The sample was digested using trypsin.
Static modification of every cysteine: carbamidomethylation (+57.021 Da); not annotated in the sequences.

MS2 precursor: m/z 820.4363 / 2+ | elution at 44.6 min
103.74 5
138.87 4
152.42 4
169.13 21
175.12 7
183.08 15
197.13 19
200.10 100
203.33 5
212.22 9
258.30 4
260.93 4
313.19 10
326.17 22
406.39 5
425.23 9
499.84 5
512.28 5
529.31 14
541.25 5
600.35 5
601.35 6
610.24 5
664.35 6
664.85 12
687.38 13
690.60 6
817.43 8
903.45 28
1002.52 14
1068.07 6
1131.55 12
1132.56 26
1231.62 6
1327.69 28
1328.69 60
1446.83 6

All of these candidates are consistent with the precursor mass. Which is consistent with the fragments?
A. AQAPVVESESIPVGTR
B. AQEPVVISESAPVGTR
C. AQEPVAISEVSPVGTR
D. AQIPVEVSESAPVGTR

Option D, AQIPVEVSESAPVGTR. The number of matched b and y ions is 3 for A, 6 for B, 3 for C and 11 for D.

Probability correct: 99%
Peak assignments:
- 175.12: y1
- 529.31: y5
- 600.35: y6
- 687.38: y7
- 903.45: y9
- 1002.52: y10
- 1131.55: y11
- 1327.69: y13
- 664.35: y13^2+
- 200.10: b2
- 313.19: b3
- 512.28: y5-17
- 183.08: b2-17
- 169.13: PV-28 internal
- 197.13: PV internal
- 326.17: PVE internal